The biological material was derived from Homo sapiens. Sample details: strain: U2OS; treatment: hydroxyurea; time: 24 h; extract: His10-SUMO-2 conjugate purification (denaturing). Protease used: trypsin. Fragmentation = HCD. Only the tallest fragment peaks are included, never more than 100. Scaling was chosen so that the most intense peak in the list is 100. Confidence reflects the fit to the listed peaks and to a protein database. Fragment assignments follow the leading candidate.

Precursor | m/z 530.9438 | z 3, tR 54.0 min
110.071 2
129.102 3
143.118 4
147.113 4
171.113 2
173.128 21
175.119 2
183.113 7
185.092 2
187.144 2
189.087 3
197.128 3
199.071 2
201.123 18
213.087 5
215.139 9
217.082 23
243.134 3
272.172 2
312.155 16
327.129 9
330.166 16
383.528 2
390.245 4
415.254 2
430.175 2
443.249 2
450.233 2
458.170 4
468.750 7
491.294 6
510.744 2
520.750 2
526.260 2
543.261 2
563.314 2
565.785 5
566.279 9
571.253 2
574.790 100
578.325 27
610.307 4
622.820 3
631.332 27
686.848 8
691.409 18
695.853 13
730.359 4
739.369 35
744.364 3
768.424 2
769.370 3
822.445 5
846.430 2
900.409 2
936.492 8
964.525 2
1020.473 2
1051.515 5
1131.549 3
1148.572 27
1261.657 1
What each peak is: 147.113: y1, 390.245: y3, 491.294: y4, 578.325: y5, 691.409: y6, 822.445: y7, 936.492: y8, 468.750: y8++, 1051.515: y9, 526.260: y9++, 1148.572: y10, 574.790: y10++, 1261.657: y11, 631.332: y11++, 695.853: y12++, 739.369: y13++, 201.123: b2, 330.166: b3, 443.249: b4, 769.370: b7, 900.409: b8, 129.102: y1-H2O, 1131.549: y10-NH3, 565.785: y10-H2O++, 566.279: y10-NH3++, 622.820: y11-NH3++, 686.848: y12-H2O++, 730.359: y13-H2O++, 183.113: b2-H2O, 312.155: b3-H2O, 173.128: a2, 415.254: a4, 185.092: internal PD-CO, 189.087: internal ST, 199.071: internal SE-H2O, 213.087: internal PD, 215.139: internal EL-CO, 217.082: internal SE, 243.134: internal EL, 327.129: internal PDN, 458.170: internal PDNM, 571.253: internal PDNML
Best candidate: ISELPDNMLSTSRK
P(correct): 0.99
Modified residues: none | Monoisotopic mass: 1589.8083 Da | Mass error: +0.8 ppm | Bond coverage: 12 of 13 | Protein: MAX gene-associated protein (MGA, Q8IWI9) | Precursor neutral mass: 1589.810 Da | Order not shown by the fragments: S12-R13